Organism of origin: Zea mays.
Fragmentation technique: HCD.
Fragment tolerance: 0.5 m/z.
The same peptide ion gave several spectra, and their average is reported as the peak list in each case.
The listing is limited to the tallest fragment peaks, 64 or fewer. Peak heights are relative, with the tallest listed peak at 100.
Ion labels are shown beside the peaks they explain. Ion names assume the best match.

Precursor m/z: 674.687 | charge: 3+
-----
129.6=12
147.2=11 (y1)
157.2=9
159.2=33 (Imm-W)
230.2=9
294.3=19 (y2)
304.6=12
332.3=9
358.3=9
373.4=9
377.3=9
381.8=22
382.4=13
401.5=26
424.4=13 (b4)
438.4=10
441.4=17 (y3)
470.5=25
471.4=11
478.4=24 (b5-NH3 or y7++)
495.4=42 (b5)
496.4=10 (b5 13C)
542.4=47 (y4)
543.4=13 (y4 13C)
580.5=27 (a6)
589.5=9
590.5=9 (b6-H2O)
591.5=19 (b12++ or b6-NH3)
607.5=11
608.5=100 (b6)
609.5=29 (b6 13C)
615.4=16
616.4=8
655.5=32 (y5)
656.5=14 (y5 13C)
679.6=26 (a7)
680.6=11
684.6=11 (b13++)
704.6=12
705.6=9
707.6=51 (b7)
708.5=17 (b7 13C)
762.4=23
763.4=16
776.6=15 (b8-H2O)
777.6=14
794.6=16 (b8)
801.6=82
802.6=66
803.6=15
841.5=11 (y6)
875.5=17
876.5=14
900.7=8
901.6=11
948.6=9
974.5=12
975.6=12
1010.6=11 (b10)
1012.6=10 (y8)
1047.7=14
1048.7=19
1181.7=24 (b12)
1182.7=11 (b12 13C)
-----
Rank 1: RPAVALVSTDGNWITFM(ox)K
Probability: 99%
Other candidates: nothing close
Elemental formula: C91H144N24O26S